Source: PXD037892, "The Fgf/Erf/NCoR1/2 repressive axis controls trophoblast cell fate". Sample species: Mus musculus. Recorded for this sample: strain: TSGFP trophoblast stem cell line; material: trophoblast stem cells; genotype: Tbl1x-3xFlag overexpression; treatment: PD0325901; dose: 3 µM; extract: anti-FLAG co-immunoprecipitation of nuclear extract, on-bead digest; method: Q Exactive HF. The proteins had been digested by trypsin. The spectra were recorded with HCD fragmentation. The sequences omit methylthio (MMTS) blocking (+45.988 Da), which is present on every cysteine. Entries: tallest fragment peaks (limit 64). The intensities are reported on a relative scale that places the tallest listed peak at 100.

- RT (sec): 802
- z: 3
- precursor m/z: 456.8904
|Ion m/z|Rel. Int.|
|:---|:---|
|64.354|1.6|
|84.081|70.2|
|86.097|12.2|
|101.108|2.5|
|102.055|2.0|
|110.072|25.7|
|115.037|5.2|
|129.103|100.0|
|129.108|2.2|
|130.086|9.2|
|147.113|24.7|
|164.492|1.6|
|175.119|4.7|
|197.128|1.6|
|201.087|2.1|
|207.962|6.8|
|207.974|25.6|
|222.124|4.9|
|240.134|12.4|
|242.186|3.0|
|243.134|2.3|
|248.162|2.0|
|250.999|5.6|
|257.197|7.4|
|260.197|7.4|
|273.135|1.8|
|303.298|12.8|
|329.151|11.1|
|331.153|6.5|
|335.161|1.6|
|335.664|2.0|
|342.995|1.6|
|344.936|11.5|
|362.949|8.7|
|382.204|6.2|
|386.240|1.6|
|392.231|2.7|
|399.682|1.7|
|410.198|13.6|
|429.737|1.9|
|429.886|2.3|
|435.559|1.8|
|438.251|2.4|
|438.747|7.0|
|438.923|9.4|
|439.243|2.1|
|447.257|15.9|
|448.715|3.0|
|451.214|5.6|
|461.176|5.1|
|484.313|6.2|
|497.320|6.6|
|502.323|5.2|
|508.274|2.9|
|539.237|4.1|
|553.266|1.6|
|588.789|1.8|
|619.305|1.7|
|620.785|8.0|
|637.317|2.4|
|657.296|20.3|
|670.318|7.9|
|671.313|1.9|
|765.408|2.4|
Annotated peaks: 147.113: y1 +K, 248.162: y2 +T, 331.153: y5²⁺ +HEM(+15.99), 399.682: y6²⁺ +H, 620.785: y10²⁺, 129.103: y1-H2O, 130.086: y1-NH3, 588.789: y10-CH4SO²⁺, 101.108: a1, 435.559: prec-CH4SO³⁺, 451.214: prec-NH3³⁺, 84.081: immonium K-NH3, 86.097: immonium L/I, 102.055: immonium E, 110.072: immonium H
Rank 1: KAEIEHHEM(+15.99)TK (prob. 98%)
Modified residues: oxidation on M9
Monoisotopic mass: 1367.6503 Da
Matched intensity: 49%
Cleavages seen: 5 of 10
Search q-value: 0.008
From protein: Protein polybromo-1 (Pbrm1, Q8BSQ9)
Taxon: Mus musculus
Precursor neutral mass: 1367.649 Da